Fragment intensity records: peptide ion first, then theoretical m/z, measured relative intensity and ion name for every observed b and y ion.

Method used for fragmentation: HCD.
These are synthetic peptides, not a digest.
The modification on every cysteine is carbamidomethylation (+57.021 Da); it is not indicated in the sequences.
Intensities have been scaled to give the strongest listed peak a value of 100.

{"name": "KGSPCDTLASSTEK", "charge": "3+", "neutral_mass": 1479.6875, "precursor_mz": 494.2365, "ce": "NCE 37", "mz_array": [147.113, 186.124, 265.623, 273.156, 276.155, 323.137, 370.208, 373.661, 377.203, 430.203, 464.235, 530.239, 551.267, 622.304, 645.266, 735.388, 746.314, 836.436, 859.398, 930.435, 951.463], "intensity_array": [20.0, 7.0, 2.0, 14.0, 15.0, 2.0, 6.0, 8.0, 18.0, 2.0, 24.0, 19.0, 59.0, 100.0, 40.0, 21.0, 44.0, 4.0, 10.0, 1.0, 3.0], "annotation": ["y1", "b2", "b5²⁺", "b3", "y2", "b6²⁺", "b4", "b7²⁺", "y3", "b8²⁺", "y4", "b5", "y5", "y6", "b6", "y7", "b7", "y8", "b8", "b9", "y9"]}

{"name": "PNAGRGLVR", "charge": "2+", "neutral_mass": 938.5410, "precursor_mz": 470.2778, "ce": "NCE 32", "mz_array": [175.119, 212.103, 274.187, 283.140, 333.688, 364.730, 383.222, 421.751, 444.293, 496.263, 666.368, 728.453, 765.437, 842.495], "intensity_array": [100.0, 30.0, 5.0, 11.0, 3.0, 14.0, 6.0, 14.0, 21.0, 10.0, 17.0, 3.0, 51.0, 5.0], "annotation": ["y1", "b2", "y2", "b3", "b7²⁺", "y7²⁺", "b8²⁺", "y8²⁺", "y4", "b5", "b7", "y7", "b8", "y8"]}

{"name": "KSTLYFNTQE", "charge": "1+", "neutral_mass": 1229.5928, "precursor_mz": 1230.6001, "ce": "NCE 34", "mz_array": [216.134, 276.119, 317.182, 377.167, 430.266, 491.210, 593.329, 638.278, 740.398, 801.341, 854.441, 955.488, 1083.547], "intensity_array": [14.0, 26.0, 17.0, 23.0, 41.0, 24.0, 86.0, 13.0, 100.0, 12.0, 44.0, 28.0, 22.0], "annotation": ["b2", "y2", "b3", "y3", "b4", "y4", "b5", "y5", "b6", "y6", "b7", "b8", "b9"]}